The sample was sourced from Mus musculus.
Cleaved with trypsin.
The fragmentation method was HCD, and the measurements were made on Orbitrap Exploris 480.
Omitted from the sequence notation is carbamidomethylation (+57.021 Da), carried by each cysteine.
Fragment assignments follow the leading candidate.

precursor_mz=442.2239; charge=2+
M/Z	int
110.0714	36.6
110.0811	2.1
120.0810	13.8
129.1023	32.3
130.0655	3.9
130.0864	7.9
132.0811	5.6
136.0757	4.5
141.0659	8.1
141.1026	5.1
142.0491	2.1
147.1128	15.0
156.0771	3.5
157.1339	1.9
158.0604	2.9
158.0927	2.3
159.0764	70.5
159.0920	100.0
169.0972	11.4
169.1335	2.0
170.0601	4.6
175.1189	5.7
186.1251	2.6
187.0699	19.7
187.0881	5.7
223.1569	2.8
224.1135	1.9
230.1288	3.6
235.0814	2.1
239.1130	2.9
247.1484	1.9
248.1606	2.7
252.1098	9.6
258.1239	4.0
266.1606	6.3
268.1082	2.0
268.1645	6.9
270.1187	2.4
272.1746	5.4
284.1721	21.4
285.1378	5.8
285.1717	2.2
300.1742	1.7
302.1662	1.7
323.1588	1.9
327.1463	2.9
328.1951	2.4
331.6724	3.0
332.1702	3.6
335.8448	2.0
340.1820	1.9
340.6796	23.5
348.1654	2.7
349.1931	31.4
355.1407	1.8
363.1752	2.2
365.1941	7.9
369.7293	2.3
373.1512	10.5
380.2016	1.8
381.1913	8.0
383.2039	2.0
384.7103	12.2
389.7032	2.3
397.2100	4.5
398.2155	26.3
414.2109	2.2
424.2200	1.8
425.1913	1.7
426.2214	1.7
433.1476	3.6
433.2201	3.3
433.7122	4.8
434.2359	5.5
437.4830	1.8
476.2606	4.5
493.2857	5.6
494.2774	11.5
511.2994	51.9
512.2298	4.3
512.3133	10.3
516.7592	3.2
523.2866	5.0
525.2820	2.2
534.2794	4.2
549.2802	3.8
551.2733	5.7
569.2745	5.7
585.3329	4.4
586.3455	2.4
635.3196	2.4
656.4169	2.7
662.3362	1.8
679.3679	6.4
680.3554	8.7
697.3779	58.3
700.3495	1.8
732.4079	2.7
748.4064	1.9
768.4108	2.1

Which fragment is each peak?
y1 +K at 147.1128, y2 +H at 284.1721, y3 +N at 398.2155, y4 +L at 511.2994, y5 +W at 697.3779, y5^2+ at 349.1931, y6 +A at 768.4108, y6^2+ at 384.7103, b2 +DA at 187.0699, b3 +W at 373.1512, y1-H2O at 129.1023, y1-NH3 at 130.0864, y2-H2O at 266.1606, y3-H2O at 380.2016, y3-NH3 at 381.1913, y4-H2O at 493.2857, y4-NH3 at 494.2774, y5-NH3 at 680.3554, y5-NH3^2+ at 340.6796, b3-H2O at 355.1407, a2 at 159.0764, prec-H2O^2+ at 433.2201, prec-NH3^2+ at 433.7122, int NH-CO at 224.1135, int AW-CO at 230.1288, int NH at 252.1098, int AW at 258.1239, int LNH at 365.1941, int WLN at 414.2109, int WLNH at 551.2733, imm. H at 110.0714, imm. W at 159.0920

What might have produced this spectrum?
DAWLNHK
Certainty: firm
Competing matches: nothing close

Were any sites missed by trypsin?
There are none.

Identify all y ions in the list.
y1, y2, y3, y4, y5 and y6.

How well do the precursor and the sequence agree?
The error is -1.8 ppm, given a calculated m/z of 442.2247.

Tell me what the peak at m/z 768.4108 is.
The peak at m/z 768.4108 comes from y6, that is, the last 6 residues (AWLNHK), charge 1+.